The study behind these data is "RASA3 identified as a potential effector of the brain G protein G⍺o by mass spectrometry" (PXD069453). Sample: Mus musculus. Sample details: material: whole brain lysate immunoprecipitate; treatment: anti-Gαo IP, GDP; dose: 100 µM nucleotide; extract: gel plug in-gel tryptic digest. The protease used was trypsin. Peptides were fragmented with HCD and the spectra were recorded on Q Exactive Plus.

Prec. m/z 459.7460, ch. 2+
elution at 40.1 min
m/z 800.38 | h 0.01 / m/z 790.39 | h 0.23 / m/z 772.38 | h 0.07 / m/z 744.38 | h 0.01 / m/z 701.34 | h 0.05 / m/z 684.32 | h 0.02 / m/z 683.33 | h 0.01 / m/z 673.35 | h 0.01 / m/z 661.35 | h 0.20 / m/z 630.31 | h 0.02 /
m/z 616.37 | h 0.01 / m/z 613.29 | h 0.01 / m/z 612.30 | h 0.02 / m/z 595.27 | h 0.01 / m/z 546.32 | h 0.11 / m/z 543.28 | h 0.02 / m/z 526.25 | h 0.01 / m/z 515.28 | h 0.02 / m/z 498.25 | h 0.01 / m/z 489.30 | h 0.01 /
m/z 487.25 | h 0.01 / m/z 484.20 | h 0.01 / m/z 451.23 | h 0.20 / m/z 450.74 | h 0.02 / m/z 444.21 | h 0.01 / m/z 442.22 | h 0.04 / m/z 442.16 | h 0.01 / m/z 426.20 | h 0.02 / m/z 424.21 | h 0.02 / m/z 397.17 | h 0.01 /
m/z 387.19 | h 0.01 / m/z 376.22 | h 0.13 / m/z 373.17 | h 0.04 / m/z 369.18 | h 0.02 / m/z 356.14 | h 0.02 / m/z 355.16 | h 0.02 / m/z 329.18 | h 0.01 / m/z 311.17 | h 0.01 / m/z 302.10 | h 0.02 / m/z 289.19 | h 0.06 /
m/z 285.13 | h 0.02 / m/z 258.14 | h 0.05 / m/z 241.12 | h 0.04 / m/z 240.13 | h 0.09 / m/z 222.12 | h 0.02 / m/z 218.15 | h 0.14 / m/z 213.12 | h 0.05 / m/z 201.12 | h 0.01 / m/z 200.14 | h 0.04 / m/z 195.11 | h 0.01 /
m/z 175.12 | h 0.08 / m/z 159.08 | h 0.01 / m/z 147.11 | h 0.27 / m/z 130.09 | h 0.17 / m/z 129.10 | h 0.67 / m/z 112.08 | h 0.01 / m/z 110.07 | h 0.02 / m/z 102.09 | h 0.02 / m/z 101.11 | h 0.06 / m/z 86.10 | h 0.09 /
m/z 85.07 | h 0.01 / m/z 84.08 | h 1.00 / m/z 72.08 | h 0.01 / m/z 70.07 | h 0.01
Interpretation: KEDGISAAK, 99%
Elemental formula: C38H67N11O15 | Theoretical neutral mass: 917.4818 Da | Error: -4.7 ppm | Backbone bonds with an ion: 8 of 8 | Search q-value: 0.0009 | Source protein: Guanine nucleotide-binding protein G(o) subunit alpha (Gnao1, P18872) | Residues: 24-32 | Peptide ends: one end was not made by the enzyme
Peaks accounted for: 84.08 (imm. K-NH3), 86.10 (imm. L/I), 101.11 (a1), 129.10 (y1-H2O), 130.09 (y1-NH3), 147.11 (y1), 159.08 (internal-SA), 200.14 (y2-H2O), 201.12 (y2-NH3), 218.15 (y2), 240.13 (b2-H2O), 241.12 (b2-NH3), 258.14 (b2), 289.19 (y3), 302.10 (internal-EDG), 329.18 (internal-GISA), 355.16 (b3-H2O), 356.14 (b3-NH3), 373.17 (b3), 376.22 (y4), 387.19 (y8-NH3^2), 450.74 (p-H2O^2), 451.23 (p-NH3^2), 489.30 (y5), 515.28 (a5), 526.25 (b5-NH3), 543.28 (b5), 546.32 (y6), 612.30 (b6-H2O), 613.29 (b6-NH3), 630.31 (b6), 661.35 (y7), 673.35 (a7), 683.33 (b7-H2O), 684.32 (b7-NH3), 701.34 (b7), 744.38 (a8), 772.38 (b8), 790.39 (y8)